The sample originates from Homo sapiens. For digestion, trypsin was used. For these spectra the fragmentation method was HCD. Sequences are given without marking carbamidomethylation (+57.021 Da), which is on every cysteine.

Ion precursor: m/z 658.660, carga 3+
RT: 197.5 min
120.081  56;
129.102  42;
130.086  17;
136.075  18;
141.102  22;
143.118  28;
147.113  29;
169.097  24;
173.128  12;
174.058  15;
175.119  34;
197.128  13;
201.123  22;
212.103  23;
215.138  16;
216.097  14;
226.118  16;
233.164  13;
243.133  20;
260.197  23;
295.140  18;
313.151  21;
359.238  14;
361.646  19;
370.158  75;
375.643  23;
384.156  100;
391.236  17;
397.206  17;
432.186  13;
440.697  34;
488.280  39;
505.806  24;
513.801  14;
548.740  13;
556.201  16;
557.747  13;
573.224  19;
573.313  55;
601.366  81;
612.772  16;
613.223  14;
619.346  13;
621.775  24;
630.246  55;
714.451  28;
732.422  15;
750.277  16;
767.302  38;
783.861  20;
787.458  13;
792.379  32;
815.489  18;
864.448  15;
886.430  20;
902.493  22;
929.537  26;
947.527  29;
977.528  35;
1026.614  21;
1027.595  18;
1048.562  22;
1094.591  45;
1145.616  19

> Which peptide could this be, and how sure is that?
1) [+43.0058]-REEDGHLFSQLLDMLK (near certain, 99%)

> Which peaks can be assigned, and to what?
m/z 120.081: immonium F
m/z 129.102: y1-H2O
m/z 130.086: y1-NH3
m/z 147.113: y1
m/z 216.097: SQ internal
m/z 260.197: y2
m/z 375.643: b6-NH3++
m/z 384.156: b6++
m/z 391.236: y3
m/z 432.186: b7-NH3++
m/z 440.697: b7++
m/z 548.740: b9-H2O++
m/z 556.201: b4-NH3
m/z 557.747: b9++
m/z 573.224: b4
m/z 612.772: b10-H2O++
m/z 613.223: b5-NH3
m/z 619.346: y5
m/z 621.775: b10++
m/z 630.246: b5
m/z 732.422: y6
m/z 750.277: b6-NH3
m/z 767.302: b6
m/z 783.861: b13-NH3++
m/z 792.379: b13++
m/z 947.527: y8
m/z 1094.591: y9

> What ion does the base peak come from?
Peak m/z 384.156 -> b6++: the first 6 residues (REEDGH), charge 2+.

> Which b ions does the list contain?
b4, b5, b6, b7, b9, b10 and b13.

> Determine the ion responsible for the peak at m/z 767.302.
The peak at m/z 767.302 is assigned to b6, which represents the first 6 residues (REEDGH), charge 1+.

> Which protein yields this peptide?
RNA helicase aquarius (AQR, O60306), residues 291 to 306.